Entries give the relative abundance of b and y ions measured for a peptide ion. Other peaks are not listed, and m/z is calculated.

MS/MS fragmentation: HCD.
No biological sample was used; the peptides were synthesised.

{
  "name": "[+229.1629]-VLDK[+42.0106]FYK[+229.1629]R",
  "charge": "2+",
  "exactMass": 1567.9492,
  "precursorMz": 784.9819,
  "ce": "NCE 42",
  "masses": [175.119, 329.239, 421.758, 442.323, 506.811, 532.377, 557.350, 564.324, 695.440, 697.926, 727.455, 842.509, 874.524, 1012.614, 1037.587, 1127.641, 1240.725],
  "heights": [70, 94, 2, 30, 28, 14, 100, 3, 10, 6, 36, 13, 23, 67, 10, 11, 22],
  "ann": ["y1", "b1", "y4++", "b2", "y5++", "y2", "b3", "y6++", "y3", "b7++", "b4", "y4", "b5", "y5", "b6", "y6", "y7"]
}

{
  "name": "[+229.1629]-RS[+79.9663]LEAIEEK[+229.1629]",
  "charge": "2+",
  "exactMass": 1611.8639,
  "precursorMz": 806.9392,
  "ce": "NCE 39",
  "masses": [376.276, 386.271, 433.720, 505.318, 634.361, 747.445, 795.396, 818.482, 866.433, 947.525, 1060.609],
  "heights": [100, 97, 2, 63, 46, 23, 4, 34, 3, 15, 19],
  "ann": ["y1", "b1", "b5++", "y2", "y3", "y4", "b4", "y5", "b5", "y6", "y7"]
}

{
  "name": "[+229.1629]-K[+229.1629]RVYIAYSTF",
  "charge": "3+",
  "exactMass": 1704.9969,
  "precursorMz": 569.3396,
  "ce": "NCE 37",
  "masses": [166.086, 267.134, 372.268, 421.802, 503.334, 559.876, 595.395, 676.926, 720.442, 770.966, 1005.661, 1189.782],
  "heights": [39, 15, 3, 1, 13, 34, 100, 49, 32, 4, 2, 5],
  "ann": ["y1", "y2", "b2++", "b3++", "b4++", "b5++", "b6++", "b7++", "b8++", "b9++", "b4", "b6"]
}